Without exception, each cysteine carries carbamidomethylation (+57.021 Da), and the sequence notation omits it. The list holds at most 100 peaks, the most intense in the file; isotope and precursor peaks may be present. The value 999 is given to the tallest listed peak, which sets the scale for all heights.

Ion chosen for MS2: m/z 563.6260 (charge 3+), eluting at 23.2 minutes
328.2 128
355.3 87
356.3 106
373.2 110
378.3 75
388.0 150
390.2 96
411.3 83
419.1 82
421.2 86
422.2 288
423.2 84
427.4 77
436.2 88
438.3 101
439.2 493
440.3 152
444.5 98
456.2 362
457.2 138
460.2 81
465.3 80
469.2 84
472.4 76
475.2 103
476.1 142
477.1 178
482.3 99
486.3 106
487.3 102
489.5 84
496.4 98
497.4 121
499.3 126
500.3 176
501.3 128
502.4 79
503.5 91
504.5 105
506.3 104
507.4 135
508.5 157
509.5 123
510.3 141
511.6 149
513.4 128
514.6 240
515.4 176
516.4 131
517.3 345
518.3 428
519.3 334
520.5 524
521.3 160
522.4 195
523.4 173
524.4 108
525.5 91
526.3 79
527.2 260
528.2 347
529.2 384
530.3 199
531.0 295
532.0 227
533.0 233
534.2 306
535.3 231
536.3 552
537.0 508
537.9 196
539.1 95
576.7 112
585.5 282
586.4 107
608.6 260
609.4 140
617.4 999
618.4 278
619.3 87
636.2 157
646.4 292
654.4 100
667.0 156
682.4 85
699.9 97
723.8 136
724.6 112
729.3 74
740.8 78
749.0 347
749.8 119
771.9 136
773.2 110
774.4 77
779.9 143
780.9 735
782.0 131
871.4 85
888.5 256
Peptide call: KNNVPTM[+15.9949]NQEELKK 0.99
Theoretical neutral mass: 1687.8563 Da
Share of listed intensity explained: 23%
Backbone bonds with an ion: 7 of 13
Residues whose order the peaks leave open: P5-T6, N8-Q9, E11-K14
Explained peaks: 456.2 is b4, 457.2 is b4 13C, 517.3 is y4, 518.3 is y8^2+, 522.4 is b9^2+, 617.4 is y10^2+, 646.4 is y5, 654.4 is b6, 667.0 is y11^2+, 771.9 is b13^2+ or y13-18^2+, 780.9 is y13^2+, 888.5 is y7

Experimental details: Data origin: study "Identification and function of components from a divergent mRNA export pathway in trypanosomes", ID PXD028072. Source organism: Trypanosoma cruzi Dm28c. The sample: strain: Dm28c; genotype: wild type. Digest: trypsin. Instrument for these spectra: LTQ Orbitrap XL ETD. Low-resolution MS/MS; allow 0.5 m/z on fragment masses.